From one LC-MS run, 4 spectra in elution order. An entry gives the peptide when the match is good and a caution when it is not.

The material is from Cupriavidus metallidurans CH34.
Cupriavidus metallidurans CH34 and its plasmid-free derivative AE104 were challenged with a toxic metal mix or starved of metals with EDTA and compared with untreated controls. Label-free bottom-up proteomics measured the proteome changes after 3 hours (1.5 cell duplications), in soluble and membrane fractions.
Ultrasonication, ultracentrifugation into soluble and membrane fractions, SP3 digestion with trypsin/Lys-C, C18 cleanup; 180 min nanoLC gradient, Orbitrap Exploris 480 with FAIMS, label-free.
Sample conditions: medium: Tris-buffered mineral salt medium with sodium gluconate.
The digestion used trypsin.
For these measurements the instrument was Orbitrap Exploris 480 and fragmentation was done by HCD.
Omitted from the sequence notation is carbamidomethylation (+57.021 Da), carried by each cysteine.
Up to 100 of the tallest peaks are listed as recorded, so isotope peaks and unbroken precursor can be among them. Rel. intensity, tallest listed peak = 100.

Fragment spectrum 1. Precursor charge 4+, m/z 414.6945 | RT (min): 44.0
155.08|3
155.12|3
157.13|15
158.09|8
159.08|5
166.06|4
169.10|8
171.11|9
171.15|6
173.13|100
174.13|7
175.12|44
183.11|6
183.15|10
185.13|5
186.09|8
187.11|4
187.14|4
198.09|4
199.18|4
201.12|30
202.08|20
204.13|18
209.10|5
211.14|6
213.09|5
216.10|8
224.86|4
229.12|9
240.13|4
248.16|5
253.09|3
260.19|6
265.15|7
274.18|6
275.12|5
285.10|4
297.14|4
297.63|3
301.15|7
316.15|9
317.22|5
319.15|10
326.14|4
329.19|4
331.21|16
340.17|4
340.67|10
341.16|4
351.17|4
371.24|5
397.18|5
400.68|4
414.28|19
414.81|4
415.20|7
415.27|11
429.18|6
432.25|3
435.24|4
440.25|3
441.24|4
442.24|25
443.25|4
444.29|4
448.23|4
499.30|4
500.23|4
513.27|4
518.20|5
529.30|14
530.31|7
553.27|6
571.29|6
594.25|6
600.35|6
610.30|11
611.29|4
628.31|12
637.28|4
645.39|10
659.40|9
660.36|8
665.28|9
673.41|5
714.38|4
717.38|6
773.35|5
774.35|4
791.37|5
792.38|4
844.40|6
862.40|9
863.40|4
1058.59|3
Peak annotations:
mz,ion
173.13,a2
175.12,y1
201.12,b2
442.24,y4
331.21,y3
628.31,y6
610.30,y6-H2O
862.40,y8
158.09,y1-NH3
174.13,a2 isotope
571.29,y5
553.27,y5-H2O
183.11,b2-H2O
844.40,y8-H2O
274.18,y2
791.37,y7
275.12,internal HH
773.35,y7-H2O
209.10,internal HA
500.23,y9++
863.40,y8 isotope
611.29,y6-NH3
774.35,y7-H2O isotope
443.25,y4 isotope
253.09,internal DH
Candidate: SLFGDHHAYGEE(-18.01)GVR
Estimated probability: 75%
Competing matches: SLFGDHHAYGE(-18.01)EGVR (15%)
Source protein: methylmalonate-semialdehyde dehydrogenase (CoA acylating) (mmsA, Q1LRY4)
Organism: Cupriavidus metallidurans

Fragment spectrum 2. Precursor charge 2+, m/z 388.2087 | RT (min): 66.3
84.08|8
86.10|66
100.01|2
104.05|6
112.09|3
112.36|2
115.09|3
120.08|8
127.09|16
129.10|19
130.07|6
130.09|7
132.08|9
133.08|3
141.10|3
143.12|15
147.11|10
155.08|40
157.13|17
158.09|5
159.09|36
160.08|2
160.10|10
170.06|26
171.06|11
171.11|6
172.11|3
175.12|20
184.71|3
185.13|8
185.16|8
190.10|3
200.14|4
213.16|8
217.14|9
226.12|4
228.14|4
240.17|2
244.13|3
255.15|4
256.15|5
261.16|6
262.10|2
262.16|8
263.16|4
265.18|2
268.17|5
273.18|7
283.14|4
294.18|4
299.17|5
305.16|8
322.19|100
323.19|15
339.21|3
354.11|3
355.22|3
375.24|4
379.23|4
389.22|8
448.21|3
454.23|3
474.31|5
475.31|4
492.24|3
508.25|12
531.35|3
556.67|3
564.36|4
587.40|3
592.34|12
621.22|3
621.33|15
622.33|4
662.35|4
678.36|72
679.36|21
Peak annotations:
mz,ion
322.19,y2
678.36,y6
86.10,imm. L/I
155.08,b2
679.36,y6 isotope
175.12,y1
157.13,internal LA-CO
127.09,a2
621.33,y5
143.12,internal GL-CO
323.19,y2 isotope
508.25,y4
120.08,imm. F
185.13,internal LA
305.16,y2-NH3
171.11,internal GL
158.09,y1-NH3
268.17,b3
622.33,y5 isotope
454.23,b5
339.21,b4
112.09,imm. R-NH3
240.17,a3
Candidate: PGLADFR
Estimated probability: 98%
Competing matches: nothing close
Mass error: +0.5 ppm
Source protein: Proline--tRNA ligase (proS, Q1LIQ4)
Organism: Cupriavidus metallidurans
Cleavage: one end was not made by the enzyme
Residues the ladder does not order: none

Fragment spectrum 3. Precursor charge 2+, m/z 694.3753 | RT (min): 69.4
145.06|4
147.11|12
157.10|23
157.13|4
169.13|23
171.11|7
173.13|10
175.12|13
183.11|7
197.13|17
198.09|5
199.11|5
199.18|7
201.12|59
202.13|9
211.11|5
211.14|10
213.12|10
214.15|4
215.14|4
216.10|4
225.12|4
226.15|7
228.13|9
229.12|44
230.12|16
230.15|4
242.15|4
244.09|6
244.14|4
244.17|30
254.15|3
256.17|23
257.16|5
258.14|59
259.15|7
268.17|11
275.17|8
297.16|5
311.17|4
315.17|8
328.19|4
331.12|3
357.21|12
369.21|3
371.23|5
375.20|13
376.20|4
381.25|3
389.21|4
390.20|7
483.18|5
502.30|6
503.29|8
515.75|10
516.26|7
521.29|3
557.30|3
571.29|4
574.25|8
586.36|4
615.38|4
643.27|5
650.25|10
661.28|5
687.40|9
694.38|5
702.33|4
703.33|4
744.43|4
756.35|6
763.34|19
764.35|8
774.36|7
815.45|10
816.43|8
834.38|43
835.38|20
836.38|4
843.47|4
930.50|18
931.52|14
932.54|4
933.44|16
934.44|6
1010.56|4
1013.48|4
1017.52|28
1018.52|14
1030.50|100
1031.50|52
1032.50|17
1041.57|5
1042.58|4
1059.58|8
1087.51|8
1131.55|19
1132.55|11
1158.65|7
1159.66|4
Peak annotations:
mz,ion
258.14,b3
244.17,y2
1017.52,y10
256.17,internal AAL
930.50,y9
1018.52,y10 isotope
147.11,y1
815.45,y8
687.40,y7
259.15,b3 isotope
226.15,y2-H2O
371.23,b4
694.38,prec++
145.06,b2
230.15,a3
586.36,y6
1013.48,b11-H2O
331.12,internal SN(+0.98)Q
557.30,y11-NH3++
Candidate: SGLLSN(+0.98)QTSAALPK
Estimated probability: 80%
Competing matches: SGLLSNQ(+0.98)TSAALPK (15%)
Source protein: Argininosuccinate synthase (argG, Q1LAP1)
Organism: Cupriavidus metallidurans

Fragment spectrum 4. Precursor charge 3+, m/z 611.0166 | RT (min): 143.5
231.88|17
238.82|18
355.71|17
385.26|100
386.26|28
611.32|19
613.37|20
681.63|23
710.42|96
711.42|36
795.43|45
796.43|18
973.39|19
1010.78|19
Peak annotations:
mz,ion
385.26,y3
710.42,y6
795.43,b8
711.42,y6 isotope
386.26,y3 isotope
613.37,y5
796.43,b8 isotope
355.71,y6++
Candidate: VPEN(+0.98)GLIALNVPLDPLR
Estimated probability: 75%
Competing matches: nothing close